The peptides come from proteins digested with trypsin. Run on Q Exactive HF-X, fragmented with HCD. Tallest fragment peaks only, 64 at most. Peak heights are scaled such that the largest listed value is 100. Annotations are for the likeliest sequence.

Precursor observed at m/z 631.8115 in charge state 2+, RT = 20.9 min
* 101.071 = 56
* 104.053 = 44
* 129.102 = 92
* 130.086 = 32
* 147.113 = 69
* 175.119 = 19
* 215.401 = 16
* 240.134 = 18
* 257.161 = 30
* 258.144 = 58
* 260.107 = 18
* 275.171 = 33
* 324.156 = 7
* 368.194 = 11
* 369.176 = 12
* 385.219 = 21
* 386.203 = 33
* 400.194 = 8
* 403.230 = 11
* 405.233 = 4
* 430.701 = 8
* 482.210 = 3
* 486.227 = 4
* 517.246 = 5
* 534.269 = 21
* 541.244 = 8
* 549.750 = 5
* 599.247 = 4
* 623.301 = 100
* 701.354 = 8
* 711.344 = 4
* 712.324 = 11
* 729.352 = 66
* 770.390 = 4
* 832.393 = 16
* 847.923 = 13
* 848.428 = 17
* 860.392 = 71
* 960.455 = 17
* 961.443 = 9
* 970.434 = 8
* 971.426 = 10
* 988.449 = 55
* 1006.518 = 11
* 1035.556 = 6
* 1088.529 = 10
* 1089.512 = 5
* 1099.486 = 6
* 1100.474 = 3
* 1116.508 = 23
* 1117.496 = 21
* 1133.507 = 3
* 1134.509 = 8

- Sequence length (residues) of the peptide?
  Residues: 10.

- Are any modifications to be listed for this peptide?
  No, nothing to report.

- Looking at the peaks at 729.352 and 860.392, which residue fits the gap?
  The spacing comes out at 131.040. That corresponds to methionine (M), residue mass 131.040.

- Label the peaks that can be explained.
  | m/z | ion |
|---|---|
| 147.113 | y1 |
| 275.171 | y2 |
| 403.230 | y3 |
| 534.269 | y4 |
| 400.194 | b3 |
| 729.352 | b6 |
| 860.392 | b7 |
| 430.701 | b7^2+ |
| 988.449 | b8 |
| 1116.508 | b9 |
| 129.102 | y1-H2O |
| 130.086 | y1-NH3 |
| 257.161 | y2-H2O |
| 258.144 | y2-NH3 |
| 385.219 | y3-H2O |
| 386.203 | y3-NH3 |
| 517.246 | y4-NH3 |
| 599.247 | b5-NH3 |
| 711.344 | b6-H2O |
| 712.324 | b6-NH3 |
| 970.434 | b8-H2O |
| 971.426 | b8-NH3 |
| 1099.486 | b9-NH3 |
| 549.750 | b9-H2O^2+ |
| 101.071 | a1 |
| 701.354 | a6 |
| 832.393 | a7 |
| 960.455 | a8 |
| 623.301 | precursor-NH3^2+ |
| 260.107 | int(MQ) |
| 104.053 | imm M |

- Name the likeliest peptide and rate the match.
  QRDSEIMQQK - firm, 99%